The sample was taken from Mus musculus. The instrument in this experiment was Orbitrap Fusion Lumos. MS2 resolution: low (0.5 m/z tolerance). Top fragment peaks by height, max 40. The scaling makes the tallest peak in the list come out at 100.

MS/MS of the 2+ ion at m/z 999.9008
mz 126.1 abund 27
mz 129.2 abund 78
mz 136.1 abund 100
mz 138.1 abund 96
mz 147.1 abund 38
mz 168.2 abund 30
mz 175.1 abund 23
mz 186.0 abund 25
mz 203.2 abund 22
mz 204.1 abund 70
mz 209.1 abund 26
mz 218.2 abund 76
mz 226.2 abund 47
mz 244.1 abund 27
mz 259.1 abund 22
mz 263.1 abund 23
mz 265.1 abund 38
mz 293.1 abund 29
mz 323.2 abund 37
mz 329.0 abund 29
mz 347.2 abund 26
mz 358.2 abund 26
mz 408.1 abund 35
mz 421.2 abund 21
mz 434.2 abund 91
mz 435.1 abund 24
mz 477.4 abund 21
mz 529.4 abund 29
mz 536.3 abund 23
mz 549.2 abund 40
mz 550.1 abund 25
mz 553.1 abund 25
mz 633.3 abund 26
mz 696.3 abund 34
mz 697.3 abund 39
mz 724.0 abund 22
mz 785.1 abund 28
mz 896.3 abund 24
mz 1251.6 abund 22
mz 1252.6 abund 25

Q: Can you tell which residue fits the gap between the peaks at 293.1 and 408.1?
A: Gap: 115.0 | Match: aspartate (D) | Residue mass: 115.0

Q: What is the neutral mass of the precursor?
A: Subtract 1.00728 from the m/z and multiply the result by 2: 1997.787 Da.

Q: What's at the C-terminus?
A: K (lysine).

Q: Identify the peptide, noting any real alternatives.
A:
1. YEDNKGS(+79.97)NDSIFDSEAK (0.85)
2. YEDNKGSNDS(+79.97)IFDSEAK (0.15)

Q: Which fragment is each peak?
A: {"434.2": "y4", "218.2": "y2", "549.2": "y5", "147.1": "y1", "265.1": "a2", "408.1": "b3", "696.3": "y6", "293.1": "b2", "347.2": "y3", "633.3": "b5-NH3", "435.1": "y4 13C", "896.3": "y8", "1251.6": "y12-H3PO4"}

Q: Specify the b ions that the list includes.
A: b2 and b3.

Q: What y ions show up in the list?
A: y1, y2, y3, y4, y5, y6 and y8.

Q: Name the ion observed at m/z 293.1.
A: m/z 293.1 is due to b2, that is, the first 2 residues (YE), charge 1+.

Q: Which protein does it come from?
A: Cytoplasmic phosphatidylinositol transfer protein 1 (Pitpnc1, Q8K4R4), residues 113 to 129.